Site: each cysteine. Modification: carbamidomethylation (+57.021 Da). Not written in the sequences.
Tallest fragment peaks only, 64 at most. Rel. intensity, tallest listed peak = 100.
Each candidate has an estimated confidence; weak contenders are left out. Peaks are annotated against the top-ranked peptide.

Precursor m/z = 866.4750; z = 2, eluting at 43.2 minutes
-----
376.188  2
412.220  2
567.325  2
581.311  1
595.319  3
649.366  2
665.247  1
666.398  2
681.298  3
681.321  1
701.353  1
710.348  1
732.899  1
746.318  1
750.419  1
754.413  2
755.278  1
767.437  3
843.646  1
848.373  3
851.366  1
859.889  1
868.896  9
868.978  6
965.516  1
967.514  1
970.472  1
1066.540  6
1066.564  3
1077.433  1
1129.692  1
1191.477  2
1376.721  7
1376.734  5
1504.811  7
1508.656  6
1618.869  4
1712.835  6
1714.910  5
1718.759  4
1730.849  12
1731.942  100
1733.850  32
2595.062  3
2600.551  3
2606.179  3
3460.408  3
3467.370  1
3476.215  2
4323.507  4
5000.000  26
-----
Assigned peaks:
- y5, 595.319
- y6 +D, 710.348
- y9 +VGV, 965.516
- y10 +T, 1066.564
- y13 +PNV, 1376.721
- y14 +K, 1504.811
- y15 +N, 1618.869
- b5, 567.325
- b6 +V, 666.398
- b7 +T, 767.437
- b6-NH3, 649.366
- b7-NH3, 750.419
- b14-H2O, 1376.734
- precursor, 1731.942
Suggested sequence: INKPNVTVGVDGSLYR, very likely, 90%
Modified residues: none | Formula: C76H126N22O24 | Mass error: +2.3 ppm | Share of listed intensity explained: 47% | Bonds covered: 8 of 15 | Neutral mass: 1730.935 Da | Order taken from the database: P4-N5, V8-V10, G12-R16

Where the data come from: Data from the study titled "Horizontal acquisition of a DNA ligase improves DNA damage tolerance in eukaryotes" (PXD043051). The sample is from Adineta vaga. Sample conditions: material: whole animal soluble protein extract. Digestion: trypsin. Measured on timsTOF Pro.